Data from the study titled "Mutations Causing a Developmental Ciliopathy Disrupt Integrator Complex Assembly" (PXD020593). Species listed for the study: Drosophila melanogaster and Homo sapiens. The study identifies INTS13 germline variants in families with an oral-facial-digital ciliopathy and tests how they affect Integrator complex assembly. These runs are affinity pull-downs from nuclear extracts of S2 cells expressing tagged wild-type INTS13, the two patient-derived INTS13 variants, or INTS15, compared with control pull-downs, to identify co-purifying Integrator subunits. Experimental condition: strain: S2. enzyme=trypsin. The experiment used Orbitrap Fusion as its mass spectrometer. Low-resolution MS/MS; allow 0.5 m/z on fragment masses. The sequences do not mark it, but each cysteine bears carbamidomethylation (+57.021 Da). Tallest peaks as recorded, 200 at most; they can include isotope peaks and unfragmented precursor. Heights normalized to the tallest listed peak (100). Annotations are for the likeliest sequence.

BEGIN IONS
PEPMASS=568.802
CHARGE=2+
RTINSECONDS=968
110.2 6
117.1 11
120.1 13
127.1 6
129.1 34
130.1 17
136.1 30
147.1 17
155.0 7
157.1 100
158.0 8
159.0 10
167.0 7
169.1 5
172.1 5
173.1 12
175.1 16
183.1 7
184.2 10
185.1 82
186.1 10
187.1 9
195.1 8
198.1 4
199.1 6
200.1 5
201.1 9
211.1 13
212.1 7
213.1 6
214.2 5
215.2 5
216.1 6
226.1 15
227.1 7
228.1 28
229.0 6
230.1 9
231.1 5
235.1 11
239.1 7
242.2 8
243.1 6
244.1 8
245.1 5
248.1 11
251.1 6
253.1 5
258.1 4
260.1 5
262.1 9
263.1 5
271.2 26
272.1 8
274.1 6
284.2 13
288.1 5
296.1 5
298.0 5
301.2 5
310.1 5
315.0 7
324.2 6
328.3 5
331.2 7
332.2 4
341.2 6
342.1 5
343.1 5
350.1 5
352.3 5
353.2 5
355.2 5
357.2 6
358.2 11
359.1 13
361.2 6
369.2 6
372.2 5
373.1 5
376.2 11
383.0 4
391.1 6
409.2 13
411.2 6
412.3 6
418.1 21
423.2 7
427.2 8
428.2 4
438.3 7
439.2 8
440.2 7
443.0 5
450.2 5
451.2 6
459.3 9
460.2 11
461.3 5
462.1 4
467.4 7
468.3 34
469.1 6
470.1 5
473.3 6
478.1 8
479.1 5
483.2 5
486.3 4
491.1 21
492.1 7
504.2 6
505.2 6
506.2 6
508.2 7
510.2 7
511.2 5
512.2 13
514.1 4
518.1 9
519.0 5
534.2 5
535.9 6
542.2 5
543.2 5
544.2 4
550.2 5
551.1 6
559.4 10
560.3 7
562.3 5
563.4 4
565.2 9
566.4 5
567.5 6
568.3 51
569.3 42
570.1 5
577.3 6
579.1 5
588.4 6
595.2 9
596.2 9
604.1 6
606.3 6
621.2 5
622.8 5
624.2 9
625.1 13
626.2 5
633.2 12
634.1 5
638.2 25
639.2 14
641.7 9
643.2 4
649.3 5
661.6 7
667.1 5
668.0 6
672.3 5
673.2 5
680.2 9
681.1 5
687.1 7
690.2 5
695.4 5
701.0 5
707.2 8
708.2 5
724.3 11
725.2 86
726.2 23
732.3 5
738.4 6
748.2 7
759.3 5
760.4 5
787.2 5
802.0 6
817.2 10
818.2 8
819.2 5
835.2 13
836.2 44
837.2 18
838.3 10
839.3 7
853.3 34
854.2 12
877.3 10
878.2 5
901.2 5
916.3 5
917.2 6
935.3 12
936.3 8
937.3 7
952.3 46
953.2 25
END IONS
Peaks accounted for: {"147.1": "y1", "248.1": "y2", "376.2": "y3", "491.1": "y4", "638.2": "y5", "725.2": "y6", "853.3": "y7", "952.3": "y8", "185.1": "b2", "284.2": "b3", "129.1": "y1-H2O", "230.1": "y2-H2O", "359.1": "y3-NH3", "835.2": "y7-H2O", "935.3": "y8-NH3", "167.0": "b2-H2O", "157.1": "a2", "120.1": "Imm-F", "492.1": "y4 isotope", "639.2": "y5 isotope", "726.2": "y6 isotope", "854.2": "y7 isotope", "936.3": "y8-NH3 isotope", "953.2": "y8 isotope"}
Match: AIVQSFDQTK
Conf.: very strong
Mods: none
Molecular formula: C50H81N13O17
Calculated monoisotopic mass: 1135.5873 Da
Bond coverage: 8 of 9
Species: Drosophila melanogaster
Neutral mass: 1135.589 Da
Order not fixed by the main ion series: A1-I2